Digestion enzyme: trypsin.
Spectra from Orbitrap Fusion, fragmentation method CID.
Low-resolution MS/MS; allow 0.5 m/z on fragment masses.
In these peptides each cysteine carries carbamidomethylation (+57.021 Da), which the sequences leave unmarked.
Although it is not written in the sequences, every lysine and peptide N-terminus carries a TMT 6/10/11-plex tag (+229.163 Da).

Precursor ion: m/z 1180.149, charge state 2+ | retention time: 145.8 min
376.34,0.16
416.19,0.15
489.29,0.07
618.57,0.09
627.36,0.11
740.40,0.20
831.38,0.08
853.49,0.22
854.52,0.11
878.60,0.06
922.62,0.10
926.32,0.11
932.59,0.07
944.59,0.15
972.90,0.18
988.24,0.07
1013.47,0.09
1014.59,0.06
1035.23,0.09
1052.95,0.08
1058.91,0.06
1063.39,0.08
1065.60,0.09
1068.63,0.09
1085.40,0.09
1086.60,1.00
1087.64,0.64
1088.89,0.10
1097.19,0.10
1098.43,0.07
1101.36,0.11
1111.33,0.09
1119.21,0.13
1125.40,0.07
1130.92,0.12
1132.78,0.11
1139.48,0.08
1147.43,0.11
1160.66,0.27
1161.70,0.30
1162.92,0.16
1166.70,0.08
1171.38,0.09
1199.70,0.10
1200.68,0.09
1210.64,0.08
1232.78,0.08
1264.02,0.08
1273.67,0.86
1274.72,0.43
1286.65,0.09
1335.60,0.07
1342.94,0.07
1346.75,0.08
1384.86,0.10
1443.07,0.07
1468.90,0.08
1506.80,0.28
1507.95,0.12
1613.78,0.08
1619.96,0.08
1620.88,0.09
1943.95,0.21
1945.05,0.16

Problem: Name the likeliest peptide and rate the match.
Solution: GEPGGILCFLPGWQEIK
Estimated probability: 0.99

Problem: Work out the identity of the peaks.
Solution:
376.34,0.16 [y1]
416.19,0.15 [b2]
489.29,0.07 [y2]
618.57,0.09 [y3]
627.36,0.11 [b5]
740.40,0.20 [b6]
831.38,0.08 [?]
853.49,0.22 [b7]
854.52,0.11 [b7 isotope]
878.60,0.06 [?]
922.62,0.10 [?]
926.32,0.11 [?]
932.59,0.07 [y5]
944.59,0.15 [?]
972.90,0.18 [?]
988.24,0.07 [?]
1013.47,0.09 [b8]
1014.59,0.06 [b8 isotope]
1035.23,0.09 [?]
1052.95,0.08 [?]
1058.91,0.06 [?]
1063.39,0.08 [?]
1065.60,0.09 [?]
1068.63,0.09 [y7-H2O]
1085.40,0.09 [?]
1086.60,1.00 [y7]
1087.64,0.64 [y7 isotope]
1088.89,0.10 [?]
1097.19,0.10 [?]
1098.43,0.07 [?]
1101.36,0.11 [?]
1111.33,0.09 [?]
1119.21,0.13 [?]
1125.40,0.07 [?]
1130.92,0.12 [?]
1132.78,0.11 [?]
1139.48,0.08 [?]
1147.43,0.11 [?]
1160.66,0.27 [b9]
1161.70,0.30 [?]
1162.92,0.16 [?]
1166.70,0.08 [?]
1171.38,0.09 [precursor-H2O++]
1199.70,0.10 [y8]
1200.68,0.09 [y8 isotope]
1210.64,0.08 [?]
1232.78,0.08 [?]
1264.02,0.08 [?]
1273.67,0.86 [b10]
1274.72,0.43 [b10 isotope]
1286.65,0.09 [?]
1335.60,0.07 [?]
1342.94,0.07 [?]
1346.75,0.08 [y9]
1384.86,0.10 [?]
1443.07,0.07 [?]
1468.90,0.08 [?]
1506.80,0.28 [y10]
1507.95,0.12 [y10 isotope]
1613.78,0.08 [b13]
1619.96,0.08 [y11]
1620.88,0.09 [y11 isotope]
1943.95,0.21 [y15]
1945.05,0.16 [y15 isotope]

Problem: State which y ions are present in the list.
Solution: y1, y2, y3, y5, y7, y8, y9, y10, y11 and y15.